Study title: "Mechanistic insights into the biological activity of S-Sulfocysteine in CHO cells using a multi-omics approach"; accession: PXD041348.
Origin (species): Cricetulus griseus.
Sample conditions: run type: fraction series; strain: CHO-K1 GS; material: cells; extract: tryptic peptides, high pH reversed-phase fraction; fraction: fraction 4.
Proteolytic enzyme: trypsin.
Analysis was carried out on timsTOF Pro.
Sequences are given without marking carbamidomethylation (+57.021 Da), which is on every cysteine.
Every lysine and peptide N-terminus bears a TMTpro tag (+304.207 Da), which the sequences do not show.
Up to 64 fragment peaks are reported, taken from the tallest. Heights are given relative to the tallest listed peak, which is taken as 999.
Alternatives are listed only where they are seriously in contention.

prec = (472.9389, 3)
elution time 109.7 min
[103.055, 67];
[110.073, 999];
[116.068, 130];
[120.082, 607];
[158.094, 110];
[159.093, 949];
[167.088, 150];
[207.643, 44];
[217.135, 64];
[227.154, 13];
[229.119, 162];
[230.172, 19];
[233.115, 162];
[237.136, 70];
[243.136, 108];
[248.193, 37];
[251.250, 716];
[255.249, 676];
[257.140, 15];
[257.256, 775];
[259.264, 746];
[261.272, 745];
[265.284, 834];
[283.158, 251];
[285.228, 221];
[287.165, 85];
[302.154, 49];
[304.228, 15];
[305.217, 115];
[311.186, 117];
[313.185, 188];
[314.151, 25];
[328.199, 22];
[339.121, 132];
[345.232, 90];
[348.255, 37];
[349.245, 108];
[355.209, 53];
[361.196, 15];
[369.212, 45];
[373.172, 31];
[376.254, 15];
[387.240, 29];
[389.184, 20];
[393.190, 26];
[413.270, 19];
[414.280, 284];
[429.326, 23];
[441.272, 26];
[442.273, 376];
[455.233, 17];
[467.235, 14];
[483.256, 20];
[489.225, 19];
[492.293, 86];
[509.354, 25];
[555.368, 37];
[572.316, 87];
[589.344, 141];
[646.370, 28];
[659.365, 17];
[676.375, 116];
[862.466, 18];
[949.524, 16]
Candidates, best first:
1. HLWSPFGLR 99%
Modified residues: only the fixed ones; Error: -3.5 ppm; Bond coverage: 5 of 8; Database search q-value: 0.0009; Measured neutral mass: 1415.795 Da
Ion assignments:
[103.055, 67] = none;
[110.073, 999] = H immonium;
[116.068, 130] = none;
[120.082, 607] = F immonium;
[158.094, 110] = y1-NH3;
[159.093, 949] = W immonium;
[167.088, 150] = none;
[207.643, 44] = none;
[217.135, 64] = none;
[227.154, 13] = none;
[229.119, 162] = none;
[230.172, 19] = none;
[233.115, 162] = none;
[237.136, 70] = none;
[243.136, 108] = none;
[248.193, 37] = none;
[251.250, 716] = none;
[255.249, 676] = none;
[257.140, 15] = none;
[257.256, 775] = none;
[259.264, 746] = none;
[261.272, 745] = none;
[265.284, 834] = none;
[283.158, 251] = none;
[285.228, 221] = none;
[287.165, 85] = none;
[302.154, 49] = none;
[304.228, 15] = none;
[305.217, 115] = cleaved tag;
[311.186, 117] = none;
[313.185, 188] = none;
[314.151, 25] = none;
[328.199, 22] = y3-NH3;
[339.121, 132] = none;
[345.232, 90] = none;
[348.255, 37] = none;
[349.245, 108] = none;
[355.209, 53] = none;
[361.196, 15] = none;
[369.212, 45] = none;
[373.172, 31] = none;
[376.254, 15] = none;
[387.240, 29] = none;
[389.184, 20] = internal SPFG;
[393.190, 26] = none;
[413.270, 19] = none;
[414.280, 284] = a1;
[429.326, 23] = none;
[441.272, 26] = none;
[442.273, 376] = b1;
[455.233, 17] = none;
[467.235, 14] = none;
[483.256, 20] = none;
[489.225, 19] = none;
[492.293, 86] = y4;
[509.354, 25] = none;
[555.368, 37] = b2;
[572.316, 87] = y5-NH3;
[589.344, 141] = y5;
[646.370, 28] = none;
[659.365, 17] = none;
[676.375, 116] = y6;
[862.466, 18] = y7;
[949.524, 16] = none